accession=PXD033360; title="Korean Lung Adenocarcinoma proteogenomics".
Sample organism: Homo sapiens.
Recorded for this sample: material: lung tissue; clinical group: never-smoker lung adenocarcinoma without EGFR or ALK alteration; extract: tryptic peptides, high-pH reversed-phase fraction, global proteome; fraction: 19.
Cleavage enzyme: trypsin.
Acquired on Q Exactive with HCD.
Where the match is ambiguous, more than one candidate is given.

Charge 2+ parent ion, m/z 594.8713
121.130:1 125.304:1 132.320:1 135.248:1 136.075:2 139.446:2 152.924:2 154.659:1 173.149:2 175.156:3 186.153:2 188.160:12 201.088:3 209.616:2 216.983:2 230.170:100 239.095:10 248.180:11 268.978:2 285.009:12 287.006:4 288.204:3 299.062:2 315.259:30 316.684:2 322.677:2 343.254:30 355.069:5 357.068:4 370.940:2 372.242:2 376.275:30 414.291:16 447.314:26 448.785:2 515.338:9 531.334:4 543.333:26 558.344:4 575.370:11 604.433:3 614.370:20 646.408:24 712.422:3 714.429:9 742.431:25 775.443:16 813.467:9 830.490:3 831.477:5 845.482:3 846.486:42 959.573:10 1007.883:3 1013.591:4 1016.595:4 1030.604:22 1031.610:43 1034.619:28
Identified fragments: tag ion at 230.170 | y6 at 846.486 | b1 at 343.254 | a1 at 315.259 | y1 at 376.275 | b3 at 543.333 | y2 at 447.314 | b5 at 742.431 | y4 at 646.408 | b4 at 614.370 | b2 at 414.291 | y5 at 775.443 | y3 at 575.370 | b6 at 813.467 | a3 at 515.338 | a5 at 714.429 | y3-NH3 at 558.344 | AE internal at 201.088
Best match: [+229.1629]-IAEAQAK[+229.1629]
Confidence: 99%
Share of listed intensity explained: 65%
Bonds covered: 6 of 6
Source protein: Arginine and glutamate-rich protein 1 (ARGLU1, Q9NWB6)
Residues: 212-218
Organism: Homo sapiens
Measured neutral mass: 1187.728 Da